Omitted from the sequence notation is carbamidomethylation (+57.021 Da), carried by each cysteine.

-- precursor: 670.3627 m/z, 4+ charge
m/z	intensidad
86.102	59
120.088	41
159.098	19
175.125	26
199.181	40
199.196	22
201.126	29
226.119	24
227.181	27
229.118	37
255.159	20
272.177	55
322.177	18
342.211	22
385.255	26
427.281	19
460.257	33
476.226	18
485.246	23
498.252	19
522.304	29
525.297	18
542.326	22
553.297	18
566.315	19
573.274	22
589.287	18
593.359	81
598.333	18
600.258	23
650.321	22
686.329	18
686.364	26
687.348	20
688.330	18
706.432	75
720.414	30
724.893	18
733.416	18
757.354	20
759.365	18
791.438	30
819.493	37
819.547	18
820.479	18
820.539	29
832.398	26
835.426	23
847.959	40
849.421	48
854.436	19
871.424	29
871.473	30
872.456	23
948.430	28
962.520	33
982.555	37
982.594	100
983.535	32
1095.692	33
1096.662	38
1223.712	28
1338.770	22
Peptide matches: {"LLDLSSNQLIDENQLYLIAHLPR": 0.90}
Precursor mass error: -8.3 ppm
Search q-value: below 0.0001
Protein match: Tubulin-specific chaperone E (TBCE, Q15813)
Taxon: Homo sapiens
Fragment ions: 199.18 [a2+], 227.18 [b2+], 272.18 [y2+], 342.21 [b3+], 385.26 [y3+], 542.33 [b5+], 593.36 [y5+], 706.43 [y6+], 724.89 [y12-H2O++], 791.44 [y13++], 847.96 [y14++], 854.44 [b8-NH3+], 871.47 [b8+], 982.59 [y8+], 1095.69 [y9+], 1223.71 [y10+]

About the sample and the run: Sample source (organism): Homo sapiens. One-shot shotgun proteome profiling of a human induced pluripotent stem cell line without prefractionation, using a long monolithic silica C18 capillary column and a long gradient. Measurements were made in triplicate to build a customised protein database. Experimental condition: strain: 201B7 induced pluripotent stem cell line (passage 32); material: cell lysate tryptic digest. Cleaved with trypsin. Acquisition was done on TripleTOF 5600.